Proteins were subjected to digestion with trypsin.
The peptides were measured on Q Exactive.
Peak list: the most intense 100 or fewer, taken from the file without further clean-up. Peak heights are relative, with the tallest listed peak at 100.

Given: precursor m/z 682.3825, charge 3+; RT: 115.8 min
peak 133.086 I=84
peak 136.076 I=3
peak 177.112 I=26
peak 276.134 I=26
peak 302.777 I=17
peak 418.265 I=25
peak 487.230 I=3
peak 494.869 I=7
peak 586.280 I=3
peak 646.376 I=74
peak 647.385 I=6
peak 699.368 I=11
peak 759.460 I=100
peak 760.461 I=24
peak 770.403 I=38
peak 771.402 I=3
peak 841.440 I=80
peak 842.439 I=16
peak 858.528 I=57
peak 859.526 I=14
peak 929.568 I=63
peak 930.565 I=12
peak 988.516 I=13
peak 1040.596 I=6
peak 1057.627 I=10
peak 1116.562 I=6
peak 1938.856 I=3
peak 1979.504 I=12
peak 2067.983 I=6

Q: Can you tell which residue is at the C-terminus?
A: Lysine (K).

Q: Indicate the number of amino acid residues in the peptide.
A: Its length is 20 residues.

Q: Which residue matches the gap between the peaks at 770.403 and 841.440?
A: The gap amounts to 71.037; the matching residue is alanine (A) at residue mass 71.037.

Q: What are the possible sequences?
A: AKADEALAAFQAVLVESLAK (prob. 99%)

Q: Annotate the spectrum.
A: FQ internal (276.134) | y4 (418.265) | b6 (586.280) | y6 (646.376) | y6 iso1 (647.385) | b7 (699.368) | y7 (759.460) | y7 iso1 (760.461) | b8 (770.403) | b8 iso1 (771.402) | b9 (841.440) | b9 iso1 (842.439) | y8 (858.528) | y8 iso1 (859.526) | y9 (929.568) | y9 iso1 (930.565) | b10 (988.516) | y10-NH3 (1040.596) | y10 (1057.627) | b11 (1116.562)